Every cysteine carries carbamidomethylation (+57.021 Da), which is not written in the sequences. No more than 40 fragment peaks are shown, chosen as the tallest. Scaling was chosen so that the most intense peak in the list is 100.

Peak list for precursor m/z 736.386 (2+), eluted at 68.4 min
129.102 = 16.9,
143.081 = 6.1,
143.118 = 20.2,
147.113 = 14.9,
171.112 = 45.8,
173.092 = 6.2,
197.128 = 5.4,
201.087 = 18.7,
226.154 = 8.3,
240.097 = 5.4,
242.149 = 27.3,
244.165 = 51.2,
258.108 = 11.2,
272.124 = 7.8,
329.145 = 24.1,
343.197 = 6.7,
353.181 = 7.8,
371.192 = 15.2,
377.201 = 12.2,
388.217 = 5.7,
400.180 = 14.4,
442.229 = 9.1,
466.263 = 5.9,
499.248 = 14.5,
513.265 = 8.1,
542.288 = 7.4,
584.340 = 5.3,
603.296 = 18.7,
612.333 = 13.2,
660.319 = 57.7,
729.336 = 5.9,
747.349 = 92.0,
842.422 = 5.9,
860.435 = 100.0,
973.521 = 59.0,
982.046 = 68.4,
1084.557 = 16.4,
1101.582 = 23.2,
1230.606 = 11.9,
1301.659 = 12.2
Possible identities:
1. VAAEQILSGPETEK | 99%
Molecular formula: C63H106N16O24 | Bonds covered: 10 of 13 | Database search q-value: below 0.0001 | Protein match: 6-phosphogluconate dehydrogenase, decarboxylating (BATR1942_18025, A0ABN3ZG45) | Protein positions: 296-309 | Taxon: Bacillus atrophaeus
Ion assignments: [(860.435, "y8"), (747.349, "y7"), (973.521, "y9"), (660.319, "y6"), (171.112, "b2"), (242.149, "b3"), (329.145, "internal AEQ"), (1101.582, "y10"), (143.118, "a2"), (603.296, "y5"), (201.087, "internal AE"), (129.102, "y1-H2O"), (1084.557, "y10-NH3"), (371.192, "b4"), (147.113, "y1"), (499.248, "b5"), (400.180, "internal AAEQ"), (612.333, "b6"), (1301.659, "y12"), (377.201, "y3"), (1230.606, "y11"), (258.108, "internal EQ"), (442.229, "internal AEQI"), (353.181, "b4-H2O"), (272.124, "internal AAE"), (542.288, "y10-H2O 2+"), (343.197, "a4"), (173.092, "internal AE-CO"), (143.081, "internal AA"), (842.422, "y8-H2O"), (729.336, "y7-H2O"), (240.097, "internal EQ-H2O"), (584.340, "a6")]

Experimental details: Derived from Bacillus atrophaeus ATCC 9372. Conditions of this sample: strain: ATCC 9372; material: spores; extract: SDS-PAGE single band, trypsin digest. Digestion protease: trypsin. Note that the instrument was Q Exactive HF.